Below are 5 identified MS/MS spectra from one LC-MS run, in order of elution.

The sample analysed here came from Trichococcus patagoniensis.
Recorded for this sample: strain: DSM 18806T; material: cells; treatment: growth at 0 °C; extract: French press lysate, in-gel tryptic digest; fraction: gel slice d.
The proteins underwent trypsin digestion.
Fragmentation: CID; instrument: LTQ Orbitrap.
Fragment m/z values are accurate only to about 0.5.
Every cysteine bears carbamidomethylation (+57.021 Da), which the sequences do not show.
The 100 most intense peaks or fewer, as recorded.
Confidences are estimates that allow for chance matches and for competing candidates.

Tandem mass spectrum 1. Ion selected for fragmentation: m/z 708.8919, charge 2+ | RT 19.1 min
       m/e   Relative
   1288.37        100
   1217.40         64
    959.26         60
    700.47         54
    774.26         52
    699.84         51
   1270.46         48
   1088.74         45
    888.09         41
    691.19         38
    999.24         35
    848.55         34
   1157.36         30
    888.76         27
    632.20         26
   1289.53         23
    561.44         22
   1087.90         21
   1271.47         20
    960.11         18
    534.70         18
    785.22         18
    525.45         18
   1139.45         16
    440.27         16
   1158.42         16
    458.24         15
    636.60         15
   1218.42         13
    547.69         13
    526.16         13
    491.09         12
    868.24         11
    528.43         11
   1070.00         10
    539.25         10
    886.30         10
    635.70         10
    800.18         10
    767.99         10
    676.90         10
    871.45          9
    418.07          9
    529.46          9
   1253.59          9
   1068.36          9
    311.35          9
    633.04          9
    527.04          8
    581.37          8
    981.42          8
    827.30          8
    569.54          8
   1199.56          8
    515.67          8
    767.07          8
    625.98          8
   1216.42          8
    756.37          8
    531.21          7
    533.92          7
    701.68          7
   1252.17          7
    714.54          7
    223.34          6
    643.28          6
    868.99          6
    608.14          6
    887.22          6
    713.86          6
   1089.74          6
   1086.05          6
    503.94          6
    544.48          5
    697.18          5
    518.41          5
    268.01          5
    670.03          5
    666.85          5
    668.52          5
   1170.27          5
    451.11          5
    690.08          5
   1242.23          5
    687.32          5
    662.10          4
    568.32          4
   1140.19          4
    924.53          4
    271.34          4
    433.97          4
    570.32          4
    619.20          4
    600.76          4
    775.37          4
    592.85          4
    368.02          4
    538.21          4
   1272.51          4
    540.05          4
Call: KAEEANAATISALK (confidence 0.99)
Bonds covered: 11 of 13
Source protein: Large ribosomal subunit protein bL9 (rplI, A0A2T5III4)
Neutral mass: 1415.769 Da
Ion assignments:
418.07: y4+
458.24: b4+
531.21: y5+
625.98: b6-NH3+
632.20: y6+
633.04: y6+ 13C
635.70: b13++ or y13-H2O++
643.28: b6+
697.18: b7-NH3+
699.84: p-H2O++
756.37: y8-H2O+
767.07: b8-H2O+
774.26: y8+
775.37: y8+ 13C
785.22: b8+
868.24: b9-H2O+
886.30: b9+
887.22: b9+ 13C
888.09: y9+
959.26: y10+
960.11: y10+ 13C
981.42: b10-H2O+
999.24: b10+
1068.36: b11-H2O+
1088.74: y11+
1089.74: y11+ 13C
1139.45: b12-H2O+
1157.36: b12+
1158.42: b12+ 13C
1199.56: y12-H2O+
1217.40: y12+
1218.42: y12+ 13C
1270.46: b13+
1271.47: b13+ 13C
1288.37: y13+
1289.53: y13+ 13C

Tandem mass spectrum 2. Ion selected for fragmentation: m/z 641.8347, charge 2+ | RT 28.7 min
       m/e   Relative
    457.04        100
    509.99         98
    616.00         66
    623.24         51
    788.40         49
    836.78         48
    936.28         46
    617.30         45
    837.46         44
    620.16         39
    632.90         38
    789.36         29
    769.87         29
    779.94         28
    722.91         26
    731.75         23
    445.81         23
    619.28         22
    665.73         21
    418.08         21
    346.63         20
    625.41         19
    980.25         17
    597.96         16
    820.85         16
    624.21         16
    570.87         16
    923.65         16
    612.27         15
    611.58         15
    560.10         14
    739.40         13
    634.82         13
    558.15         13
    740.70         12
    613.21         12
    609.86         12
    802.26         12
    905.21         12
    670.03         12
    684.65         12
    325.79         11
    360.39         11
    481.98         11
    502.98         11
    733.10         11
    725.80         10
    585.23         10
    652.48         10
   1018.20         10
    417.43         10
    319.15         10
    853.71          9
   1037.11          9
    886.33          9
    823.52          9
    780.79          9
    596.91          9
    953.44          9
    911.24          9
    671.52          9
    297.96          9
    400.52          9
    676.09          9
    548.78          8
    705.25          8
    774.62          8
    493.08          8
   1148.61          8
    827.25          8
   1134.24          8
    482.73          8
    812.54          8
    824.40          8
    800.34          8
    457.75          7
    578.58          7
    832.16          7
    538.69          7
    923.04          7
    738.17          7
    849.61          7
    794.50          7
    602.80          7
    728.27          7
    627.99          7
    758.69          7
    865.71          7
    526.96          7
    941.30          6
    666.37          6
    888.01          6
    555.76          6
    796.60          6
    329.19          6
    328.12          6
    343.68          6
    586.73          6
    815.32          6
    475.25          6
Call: AAGFVGYGSLGGAR (confidence 0.99)
Bonds covered: 7 of 13
Source protein: NAD(P)H-dependent FMN reductase (C8U37_12514, A0A2T5IAS9)
Neutral mass: 1281.655 Da
Ion assignments:
418.08: a5+
502.98: b6+
560.10: y6+
617.30: y7+
632.90: p-H2O++
837.46: y9+
905.21: b10-H2O+
936.28: y10+
980.25: b11+
1037.11: b12+

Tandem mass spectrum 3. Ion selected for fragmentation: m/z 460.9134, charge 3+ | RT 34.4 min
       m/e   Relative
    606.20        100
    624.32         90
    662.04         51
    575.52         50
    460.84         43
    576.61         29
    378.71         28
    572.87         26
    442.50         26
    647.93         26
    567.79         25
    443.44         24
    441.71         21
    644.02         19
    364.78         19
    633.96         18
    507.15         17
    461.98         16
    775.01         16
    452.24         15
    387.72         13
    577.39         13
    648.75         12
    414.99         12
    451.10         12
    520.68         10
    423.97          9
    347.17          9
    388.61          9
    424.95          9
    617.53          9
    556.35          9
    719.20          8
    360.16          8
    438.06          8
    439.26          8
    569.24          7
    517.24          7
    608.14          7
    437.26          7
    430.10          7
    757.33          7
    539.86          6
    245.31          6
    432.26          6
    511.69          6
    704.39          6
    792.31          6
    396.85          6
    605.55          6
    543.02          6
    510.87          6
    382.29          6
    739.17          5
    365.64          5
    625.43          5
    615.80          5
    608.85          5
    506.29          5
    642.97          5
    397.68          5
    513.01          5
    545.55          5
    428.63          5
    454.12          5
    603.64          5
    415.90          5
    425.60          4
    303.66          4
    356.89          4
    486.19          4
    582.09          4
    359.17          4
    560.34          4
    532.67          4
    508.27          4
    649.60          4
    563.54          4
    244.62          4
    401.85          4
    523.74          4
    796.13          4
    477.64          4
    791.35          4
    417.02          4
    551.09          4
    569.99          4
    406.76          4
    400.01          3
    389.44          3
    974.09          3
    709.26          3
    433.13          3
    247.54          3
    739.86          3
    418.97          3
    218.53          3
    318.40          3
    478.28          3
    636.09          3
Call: FAGIGDTIVCTVK (confidence 0.98)
Bonds covered: 4 of 12
Source protein: Large ribosomal subunit protein uL14 (rplN, A0A2T5IP84)
Neutral mass: 1379.718 Da
Ion assignments:
347.17: y3+
507.15: y4+
508.27: y4+ 13C
572.87: y11-H2O++
606.20: y5+
617.53: y12++ or b12++
662.04: b7+
719.20: y6+

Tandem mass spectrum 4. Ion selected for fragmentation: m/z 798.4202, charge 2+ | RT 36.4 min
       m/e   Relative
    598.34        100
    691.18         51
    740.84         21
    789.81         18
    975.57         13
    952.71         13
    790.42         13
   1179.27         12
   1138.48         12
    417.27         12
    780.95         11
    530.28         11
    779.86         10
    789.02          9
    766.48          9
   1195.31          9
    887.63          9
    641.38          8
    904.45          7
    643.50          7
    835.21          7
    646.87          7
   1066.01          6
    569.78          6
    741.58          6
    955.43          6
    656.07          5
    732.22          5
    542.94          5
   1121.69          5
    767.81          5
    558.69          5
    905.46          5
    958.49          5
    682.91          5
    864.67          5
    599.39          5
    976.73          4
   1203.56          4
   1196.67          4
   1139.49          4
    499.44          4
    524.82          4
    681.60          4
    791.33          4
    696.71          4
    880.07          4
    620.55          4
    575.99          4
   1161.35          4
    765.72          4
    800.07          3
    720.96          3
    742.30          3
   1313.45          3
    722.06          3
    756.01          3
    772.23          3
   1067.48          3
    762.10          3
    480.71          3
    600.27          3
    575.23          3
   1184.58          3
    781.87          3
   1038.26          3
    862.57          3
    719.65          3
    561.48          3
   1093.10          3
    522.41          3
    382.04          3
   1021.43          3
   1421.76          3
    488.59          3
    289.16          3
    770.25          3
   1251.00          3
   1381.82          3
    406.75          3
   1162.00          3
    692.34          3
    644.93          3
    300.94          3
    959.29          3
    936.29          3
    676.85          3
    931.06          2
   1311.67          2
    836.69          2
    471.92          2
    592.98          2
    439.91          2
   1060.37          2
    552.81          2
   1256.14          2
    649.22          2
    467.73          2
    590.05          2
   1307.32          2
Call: DVADGYANFLIKNR (confidence 0.99)
Bonds covered: 12 of 13
Source protein: Large ribosomal subunit protein bL9 (rplI, A0A2T5III4)
Neutral mass: 1594.826 Da
Ion assignments:
289.16: y2+
417.27: y3+
530.28: y4+
598.34: y10++
643.50: y5+
691.18: y12++
740.84: y13++
790.42: y6+
791.33: y6+ 13C
904.45: y7+
905.46: y7+ 13C
936.29: b9-NH3+
958.49: y8-NH3+
959.29: y8-NH3+ 13C
975.57: y8+
976.73: y8+ 13C
1138.48: y9+
1139.49: y9+ 13C
1179.27: b11+
1195.31: y10+
1421.76: b13+

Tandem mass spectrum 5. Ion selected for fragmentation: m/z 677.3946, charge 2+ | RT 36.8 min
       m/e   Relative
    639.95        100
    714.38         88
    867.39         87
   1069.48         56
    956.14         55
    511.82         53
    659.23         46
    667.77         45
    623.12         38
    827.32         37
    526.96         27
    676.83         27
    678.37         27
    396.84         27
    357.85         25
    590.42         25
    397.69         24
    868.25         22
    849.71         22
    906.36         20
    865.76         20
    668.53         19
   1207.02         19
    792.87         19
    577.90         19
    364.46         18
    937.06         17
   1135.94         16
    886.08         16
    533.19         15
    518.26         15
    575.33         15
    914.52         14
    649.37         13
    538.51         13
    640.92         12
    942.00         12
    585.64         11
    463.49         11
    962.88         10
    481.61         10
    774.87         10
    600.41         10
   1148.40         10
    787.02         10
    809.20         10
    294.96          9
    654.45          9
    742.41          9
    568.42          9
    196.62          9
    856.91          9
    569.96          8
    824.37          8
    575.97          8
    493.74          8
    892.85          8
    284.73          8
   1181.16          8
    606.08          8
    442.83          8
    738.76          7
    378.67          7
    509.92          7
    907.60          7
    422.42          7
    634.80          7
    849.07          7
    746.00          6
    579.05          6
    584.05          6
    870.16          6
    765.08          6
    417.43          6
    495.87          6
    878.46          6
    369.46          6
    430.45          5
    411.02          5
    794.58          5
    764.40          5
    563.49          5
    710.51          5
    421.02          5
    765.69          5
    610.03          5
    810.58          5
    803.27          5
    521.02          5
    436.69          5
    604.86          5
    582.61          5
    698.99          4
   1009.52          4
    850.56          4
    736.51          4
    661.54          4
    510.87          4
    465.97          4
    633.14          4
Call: ANVLELPSLQAAK (confidence 0.98)
Bonds covered: 5 of 12
Source protein: NAD(P)-dependent dehydrogenase (Short-subunit alcohol dehydrogenase family) (C8U37_10377, A0A2T5IPD9)
Neutral mass: 1352.775 Da
Ion assignments:
509.92: b5-NH3+
526.96: b5+
623.12: b6-NH3+
639.95: b6+
640.92: b6+ 13C
714.38: y7+
809.20: y8-H2O+
824.37: b8+
827.32: y8+
956.14: y9+
1069.48: y10+